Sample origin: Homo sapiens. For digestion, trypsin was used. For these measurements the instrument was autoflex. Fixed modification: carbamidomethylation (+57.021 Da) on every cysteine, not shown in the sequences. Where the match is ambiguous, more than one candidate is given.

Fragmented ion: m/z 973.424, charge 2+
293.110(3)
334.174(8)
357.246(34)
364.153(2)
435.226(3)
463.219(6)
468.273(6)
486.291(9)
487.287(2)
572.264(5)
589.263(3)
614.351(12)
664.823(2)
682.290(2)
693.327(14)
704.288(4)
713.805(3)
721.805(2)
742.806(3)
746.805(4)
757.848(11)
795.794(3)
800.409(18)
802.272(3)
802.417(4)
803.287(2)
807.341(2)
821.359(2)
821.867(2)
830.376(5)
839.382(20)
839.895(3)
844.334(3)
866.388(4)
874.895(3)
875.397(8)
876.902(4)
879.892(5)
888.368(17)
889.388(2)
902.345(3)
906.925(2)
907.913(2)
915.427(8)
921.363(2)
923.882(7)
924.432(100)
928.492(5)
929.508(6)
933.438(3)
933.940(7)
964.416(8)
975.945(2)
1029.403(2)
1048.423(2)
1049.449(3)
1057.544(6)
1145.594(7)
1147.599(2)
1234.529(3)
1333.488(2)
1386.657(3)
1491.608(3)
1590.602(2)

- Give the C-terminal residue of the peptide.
  Lysine, written K.

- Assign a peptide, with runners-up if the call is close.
  1. VAYEGS(ph)DSEKGEGAEPLK, 95%

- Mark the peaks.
  924.43 is precursor-H3PO4²⁺, 357.25 is y3, 839.38 is y16-H3PO4²⁺, 800.41 is y8, 888.37 is y16²⁺, 693.33 is y14-H3PO4²⁺, 614.35 is y6, 757.85 is y15-H3PO4²⁺, 486.29 is y4, 964.42 is precursor-H2O²⁺, 334.17 is b3, 923.88 is y17²⁺, 1057.54 is y10, 468.27 is y4-H2O, 463.22 is b4, 928.49 is y9, 704.29 is b7-H3PO4, 874.90 is y17-H3PO4²⁺, 1234.53 is b12-H3PO4, 713.81 is y13²⁺, 293.11 is internal YE, 589.26 is b6-H3PO4, 1491.61 is b15-H3PO4, 802.27 is b7, 664.82 is y13-H3PO4²⁺

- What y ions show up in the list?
  y3, y4, y6, y8, y9, y10, y13, y16 and y17.